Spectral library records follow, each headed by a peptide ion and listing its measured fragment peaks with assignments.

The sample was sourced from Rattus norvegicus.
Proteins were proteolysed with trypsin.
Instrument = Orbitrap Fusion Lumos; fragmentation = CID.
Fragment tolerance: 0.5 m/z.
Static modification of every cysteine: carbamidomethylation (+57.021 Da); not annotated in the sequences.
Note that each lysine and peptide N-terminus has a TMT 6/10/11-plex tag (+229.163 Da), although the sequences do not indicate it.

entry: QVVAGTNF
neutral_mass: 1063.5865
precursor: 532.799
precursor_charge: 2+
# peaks
166.13;27 = y1
229.16;47
230.24;26
280.10;81 = y2
316.44;31
342.52;29
351.93;69
352.87;68
358.82;27
376.25;60
384.21;75
390.17;35
393.32;60
438.21;79 = y4
441.31;179
450.10;92
450.79;87
457.17;32
472.23;35
476.14;50
487.93;23
489.04;51
490.16;32
492.28;23 = y5-NH3
496.60;23
497.44;31
500.35;24
501.65;55
509.18;123 = y5
510.20;118
511.12;56
511.80;26
515.02;60
516.90;31
517.91;42
518.70;26
523.81;999 = prec-H2O++
524.90;23
526.89;56
556.31;194 = b3
575.49;33
611.05;27
623.90;36
627.31;179 = b4
675.40;99
680.83;25
684.41;61 = b5
706.32;62
719.53;24
720.47;85
730.02;211
777.39;93
785.51;167 = b6
835.65;26
836.43;43
890.48;60
892.53;23
899.58;68 = b7
900.46;144
906.70;27
907.44;37
908.50;43
909.52;32
910.44;42
END
Certainty: 98%

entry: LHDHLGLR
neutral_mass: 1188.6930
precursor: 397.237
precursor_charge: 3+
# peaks
175.13;30 = y1
226.77;26
230.16;100 = y4++
240.76;39
280.05;15
288.38;25
294.23;15
298.27;483 = y5++ or b3++
306.88;20
315.53;16
316.27;16
328.42;18
338.26;24
343.45;67
344.29;28
345.20;245 = y3
346.19;59
350.79;50
351.73;18
352.78;203
355.82;73 = y6++
357.86;57
364.30;18
365.23;37
366.83;318 = b4++
374.21;32
375.43;27
376.26;107
377.27;20
380.89;25
381.79;59
382.83;18
385.36;51
388.09;25
391.30;999 = prec-H2O+++
392.36;29
407.18;20
408.17;49
409.43;42
414.13;24
416.80;113
423.52;100 = b5++
424.42;51
443.93;46
451.68;35
452.28;23
458.24;231 = y4
459.28;43 = y4 13C
480.60;212
481.45;39
485.46;15
494.49;19
507.63;37
508.44;120 = b7++
509.41;35
516.64;895
517.55;983
518.57;204
530.49;26
531.46;27
532.22;15
595.30;295 = y5 or b3
596.28;45
732.41;17 = b4
END
Certainty: 99%